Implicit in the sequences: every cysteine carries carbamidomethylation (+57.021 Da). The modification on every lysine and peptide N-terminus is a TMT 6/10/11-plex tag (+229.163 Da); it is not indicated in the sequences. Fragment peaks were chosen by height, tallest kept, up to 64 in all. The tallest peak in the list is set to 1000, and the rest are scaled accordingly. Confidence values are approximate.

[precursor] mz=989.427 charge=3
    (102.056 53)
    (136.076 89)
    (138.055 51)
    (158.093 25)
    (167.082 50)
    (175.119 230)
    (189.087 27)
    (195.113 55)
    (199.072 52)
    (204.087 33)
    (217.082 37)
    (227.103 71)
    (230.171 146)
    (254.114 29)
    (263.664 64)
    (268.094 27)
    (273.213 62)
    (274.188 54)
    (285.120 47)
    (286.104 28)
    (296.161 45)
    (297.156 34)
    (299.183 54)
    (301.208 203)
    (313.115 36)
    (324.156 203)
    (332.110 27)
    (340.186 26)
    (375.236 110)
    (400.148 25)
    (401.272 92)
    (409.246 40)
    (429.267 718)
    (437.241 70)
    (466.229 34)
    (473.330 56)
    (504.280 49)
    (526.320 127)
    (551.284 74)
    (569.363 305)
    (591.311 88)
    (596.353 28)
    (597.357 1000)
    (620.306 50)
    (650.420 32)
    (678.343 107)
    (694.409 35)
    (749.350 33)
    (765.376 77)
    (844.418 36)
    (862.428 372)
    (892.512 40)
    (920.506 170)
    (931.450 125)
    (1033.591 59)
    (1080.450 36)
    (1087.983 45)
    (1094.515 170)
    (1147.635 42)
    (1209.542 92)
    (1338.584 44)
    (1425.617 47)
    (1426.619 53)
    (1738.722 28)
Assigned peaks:
175.119  y_1
274.188  y_2
375.236  y_3
504.280  y_4
591.311  y_5
296.161  y_5++
678.343  y_6
765.376  y_7
862.428  y_8
301.208  b_1
429.267  b_2
526.320  b_3
597.357  b_4
694.409  b_5
920.506  b_7
1033.591  b_8
1147.635  b_9
158.093  y_1-NH3
844.418  y_8-H2O
931.450  y_9-H3PO4
466.229  y_9-H3PO4++
1094.515  y_10-H3PO4
1209.542  y_11-H3PO4
1338.584  y_12-H3PO4
1425.617  y_13-H3PO4
273.213  a_1
401.272  a_2
569.363  a_4
892.512  a_7
189.087  internal-ES-CO
195.113  internal-PP
199.072  internal-ES-H2O
217.082  internal-ES
227.103  internal-PE
297.156  internal-QPA
324.156  internal-PPE
332.110  internal-SED
340.186  internal-PEL
437.241  internal-PPEL
551.284  internal-PPELN
102.056  Imm-E
136.076  Imm-Y
230.171  whole tag
1426.619  y_13-H3PO4 13C
Interpretation: AQPAPPELNS(+79.97)ESEDYS(+79.97)PSSSETVR
Est. probability: 0.90
Not ruled out: AQPAPPELNSES(+79.97)EDYS(+79.97)PSSSETVR - 0.10
The peaks do not settle the modification site.
Modifications: phosphorylation on S10 and phosphorylation on S16 | Molecular formula: C115[13C]4H187N30[15N]O53P2 | Monoisotopic mass: 2965.2470 Da | Protein match: Serine/threonine-protein kinase DCLK1 (Dclk1, Q9JLM8) | Species: Mus musculus | Observed mass: 2965.259 Da | Residues whose order the peaks leave open: P6-E7, S10-S16

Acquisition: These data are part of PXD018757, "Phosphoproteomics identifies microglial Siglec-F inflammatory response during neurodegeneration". The sample material stems from Mus musculus. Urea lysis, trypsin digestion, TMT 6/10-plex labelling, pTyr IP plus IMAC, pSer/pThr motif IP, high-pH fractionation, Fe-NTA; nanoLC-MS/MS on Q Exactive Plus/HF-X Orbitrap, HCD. The digestion used trypsin. The spectra were recorded with HCD fragmentation.